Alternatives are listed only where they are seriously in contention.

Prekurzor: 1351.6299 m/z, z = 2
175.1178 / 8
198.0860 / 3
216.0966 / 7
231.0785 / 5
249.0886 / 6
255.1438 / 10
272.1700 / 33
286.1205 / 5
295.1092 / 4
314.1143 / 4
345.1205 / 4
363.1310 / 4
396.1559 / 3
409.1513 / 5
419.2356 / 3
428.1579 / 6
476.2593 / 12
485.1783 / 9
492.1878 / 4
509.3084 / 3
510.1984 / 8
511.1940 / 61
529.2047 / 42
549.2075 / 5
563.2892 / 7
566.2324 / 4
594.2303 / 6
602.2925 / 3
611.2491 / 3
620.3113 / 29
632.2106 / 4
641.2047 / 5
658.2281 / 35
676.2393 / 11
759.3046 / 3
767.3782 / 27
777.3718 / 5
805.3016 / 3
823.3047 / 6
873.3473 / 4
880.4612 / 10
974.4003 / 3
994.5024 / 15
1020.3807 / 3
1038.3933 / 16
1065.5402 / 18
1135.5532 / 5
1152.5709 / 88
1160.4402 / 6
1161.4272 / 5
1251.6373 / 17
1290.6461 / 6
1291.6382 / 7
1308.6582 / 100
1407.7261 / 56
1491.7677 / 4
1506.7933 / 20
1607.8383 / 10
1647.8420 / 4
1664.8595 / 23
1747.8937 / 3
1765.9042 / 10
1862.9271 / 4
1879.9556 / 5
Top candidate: C(pyrocam)GINTM(ox)FNTGTVVGVSANIFGSGFPR (leaning, 70%)
Precursor neutral mass: 2701.245 Da
Marked peaks: 175.1178: y1; 198.0860: NT-H2O internal; 216.0966: NT internal; 231.0785: TM(ox)-H2O internal; 249.0886: TM(ox) internal; 255.1438: y2-NH3; 272.1700: y2; 286.1205: a3; 295.1092: M(ox)F internal; 314.1143: b3; 345.1205: NTM(ox)-H2O internal; 363.1310: NTM(ox) internal; 396.1559: TM(ox)F internal; 409.1513: M(ox)FN internal; 419.2356: y3; 428.1579: b4; 476.2593: y4; 510.1984: NTM(ox)F internal; 511.1940: b5-H2O; 529.2047: b5; 563.2892: y5; 620.3113: y6; 658.2281: b6-H2O; 676.2393: b6; 759.3046: b7-CH4SO; 767.3782: y7; 805.3016: b7-H2O; 823.3047: b7; 873.3473: b8-CH4SO; 880.4612: y8; 974.4003: b9-CH4SO; 994.5024: y9; 1020.3807: b9-H2O; 1038.3933: b9; 1065.5402: y10; 1135.5532: y11-NH3; 1152.5709: y11; 1251.6373: y12; 1290.6461: y13-H2O; 1291.6382: y13-NH3; 1308.6582: y13; 1407.7261: y14; 1506.7933: y15; 1607.8383: y16; 1647.8420: y17-NH3; 1664.8595: y17; 1747.8937: y18-H2O; 1765.9042: y18; 1862.9271: y19-NH3; 1879.9556: y19

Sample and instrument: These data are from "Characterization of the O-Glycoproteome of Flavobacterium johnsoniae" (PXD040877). Taxon: Flavobacterium johnsoniae UW101. The sample: strain: UW101; material: soluble fraction; extract: SDS-PAGE gel bands, trypsin digest. The proteins underwent trypsin digestion. Measured on Orbitrap Fusion Lumos.